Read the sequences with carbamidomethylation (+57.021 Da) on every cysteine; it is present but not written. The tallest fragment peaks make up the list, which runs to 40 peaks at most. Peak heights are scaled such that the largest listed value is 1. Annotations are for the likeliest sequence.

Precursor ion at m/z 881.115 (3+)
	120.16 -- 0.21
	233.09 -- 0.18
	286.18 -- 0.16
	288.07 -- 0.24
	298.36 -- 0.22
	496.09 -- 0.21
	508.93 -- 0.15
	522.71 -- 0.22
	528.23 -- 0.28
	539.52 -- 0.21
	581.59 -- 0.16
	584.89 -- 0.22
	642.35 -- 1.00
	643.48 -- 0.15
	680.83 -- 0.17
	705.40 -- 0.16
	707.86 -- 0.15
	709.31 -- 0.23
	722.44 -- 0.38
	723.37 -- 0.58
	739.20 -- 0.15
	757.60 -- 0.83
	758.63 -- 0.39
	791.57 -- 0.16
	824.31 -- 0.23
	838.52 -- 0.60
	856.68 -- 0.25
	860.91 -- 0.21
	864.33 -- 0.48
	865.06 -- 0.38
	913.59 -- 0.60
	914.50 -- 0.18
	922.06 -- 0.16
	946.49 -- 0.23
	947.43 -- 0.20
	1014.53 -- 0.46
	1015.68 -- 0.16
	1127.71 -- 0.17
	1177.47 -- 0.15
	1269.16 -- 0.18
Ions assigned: y(2) at 288.07 | y(5) at 642.35 | y(6) at 757.60 | y(8) at 913.59 | y(9) at 1014.53 | y(10) at 1127.71 | b(9)²⁺ at 522.71 | b(13)²⁺ at 722.44 | b(16)²⁺ at 865.06 | b(22)²⁺ at 1177.47 | y(4)-NH3 at 528.23 | y(7)-H2O at 838.52 | a(2) at 233.09 | y(7) or b(16)-NH3²⁺ at 856.68 | imm. F at 120.16 | y(5) M+1 at 643.48 | y(6) M+1 at 758.63 | y(8) M+1 at 914.50 | y(9) M+1 at 1015.68
Candidate peptides:
1) FIAEERNSPEAAQAITGVDPQEIR - fairly high, 90%
Modifications: none
Formula: C113H181N33O40
Explained intensity: 60%
Bond coverage: 8 of 23
Order not shown by the fragments: F1-P9, E10-Q13, G17-V18, P20-E22, I23-R24

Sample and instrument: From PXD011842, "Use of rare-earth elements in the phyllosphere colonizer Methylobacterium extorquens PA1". The material is from Methylorubrum extorquens PA1. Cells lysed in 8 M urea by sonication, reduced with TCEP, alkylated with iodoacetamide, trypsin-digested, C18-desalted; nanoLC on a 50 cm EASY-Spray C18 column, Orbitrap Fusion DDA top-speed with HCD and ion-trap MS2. Experimental condition: strain: PA1; material: bacterial cells. Enzyme used for proteolysis: trypsin. MS instrument: Orbitrap Fusion | fragmentation: HCD. Fragment m/z values are accurate only to about 0.5.